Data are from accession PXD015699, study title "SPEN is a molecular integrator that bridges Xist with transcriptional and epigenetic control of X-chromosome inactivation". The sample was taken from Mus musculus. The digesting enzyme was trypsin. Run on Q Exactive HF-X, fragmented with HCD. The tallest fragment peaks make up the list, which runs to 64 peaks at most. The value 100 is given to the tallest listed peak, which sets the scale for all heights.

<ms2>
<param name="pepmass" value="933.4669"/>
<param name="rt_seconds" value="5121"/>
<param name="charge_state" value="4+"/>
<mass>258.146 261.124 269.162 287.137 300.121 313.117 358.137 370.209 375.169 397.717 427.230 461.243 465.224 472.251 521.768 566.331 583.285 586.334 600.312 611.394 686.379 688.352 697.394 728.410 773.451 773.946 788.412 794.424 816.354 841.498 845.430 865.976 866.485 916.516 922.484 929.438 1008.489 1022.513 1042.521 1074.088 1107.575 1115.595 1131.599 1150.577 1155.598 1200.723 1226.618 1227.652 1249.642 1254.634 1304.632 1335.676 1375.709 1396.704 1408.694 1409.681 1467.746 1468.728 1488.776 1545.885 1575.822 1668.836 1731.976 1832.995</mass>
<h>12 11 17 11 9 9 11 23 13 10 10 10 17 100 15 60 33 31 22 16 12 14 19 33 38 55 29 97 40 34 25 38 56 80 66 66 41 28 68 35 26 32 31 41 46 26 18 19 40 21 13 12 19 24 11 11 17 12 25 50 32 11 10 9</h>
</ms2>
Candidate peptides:
1. LQGELRPSFSPYLSPDSSTPYNTSLAGAPMPVTHL (90%)
Modified residues: none
Chemical formula: C167H256N42O53S
Mass error: +1.0 ppm
Matched intensity: 27%
Cleavages seen: 11 of 34
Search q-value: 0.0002
Observed mass: 3729.838 Da
Residues the ladder does not order: L1-R6, P7-S10, P11-Y12, P15-T19, P20-A26, G27-A28, P29-M30, P31-V32, H34-L35
Peak assignments: 269.162 is y2; 370.209 is y3; 566.331 is y5; 794.424 is y7; 397.717 is y7++; 922.484 is y9; 1668.836 is y16; 697.394 is b6; 1115.595 is b10; 1375.709 is b12; 688.352 is b12++; 1488.776 is b13; 1575.822 is b14; 788.412 is b14++; 1304.632 is b24-NH3++; 300.121 is SPD internal; 375.169 is PYN internal; 461.243 is SPYL internal